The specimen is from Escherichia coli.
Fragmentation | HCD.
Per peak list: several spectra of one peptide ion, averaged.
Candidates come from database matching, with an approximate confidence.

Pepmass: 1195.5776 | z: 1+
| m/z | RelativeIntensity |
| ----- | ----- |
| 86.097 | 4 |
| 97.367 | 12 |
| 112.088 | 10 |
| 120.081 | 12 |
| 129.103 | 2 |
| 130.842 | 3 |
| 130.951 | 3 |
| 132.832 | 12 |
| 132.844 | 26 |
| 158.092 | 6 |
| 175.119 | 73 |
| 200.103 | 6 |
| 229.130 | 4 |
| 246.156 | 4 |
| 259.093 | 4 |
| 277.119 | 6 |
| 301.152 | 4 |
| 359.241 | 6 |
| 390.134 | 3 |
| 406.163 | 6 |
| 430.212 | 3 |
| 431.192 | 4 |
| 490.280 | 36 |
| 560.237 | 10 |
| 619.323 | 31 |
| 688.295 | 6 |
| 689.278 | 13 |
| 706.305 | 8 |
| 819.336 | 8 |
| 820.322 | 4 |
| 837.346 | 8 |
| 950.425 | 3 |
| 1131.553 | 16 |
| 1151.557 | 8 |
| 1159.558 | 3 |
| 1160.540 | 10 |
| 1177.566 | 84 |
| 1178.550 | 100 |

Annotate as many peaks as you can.
175.119 [y1+ +R], 246.156 [y2+ +A], 359.241 [y3+ +I], 490.280 [y4+ +M], 619.323 [y5+ +E], 200.103 [b2+ +QA], 301.152 [b3+ +T], 706.305 [b6+ +FEE], 837.346 [b7+ +M], 950.425 [b8+ +I], 560.237 [b5-NH3+], 688.295 [b6-H2O+], 689.278 [b6-NH3+], 819.336 [b7-H2O+], 820.322 [b7-NH3+], 1177.566 [p-H2O+], 1178.550 [p-NH3+], 259.093 [internal EE], 277.119 [internal FE], 390.134 [internal EEM], 406.163 [internal FEE], 86.097 [imm. L/I], 112.088 [imm. R-NH3], 120.081 [imm. F]

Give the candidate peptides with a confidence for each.
QATFEEMIAR
Match confidence: high

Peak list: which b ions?
b2, b3, b6, b7 and b8.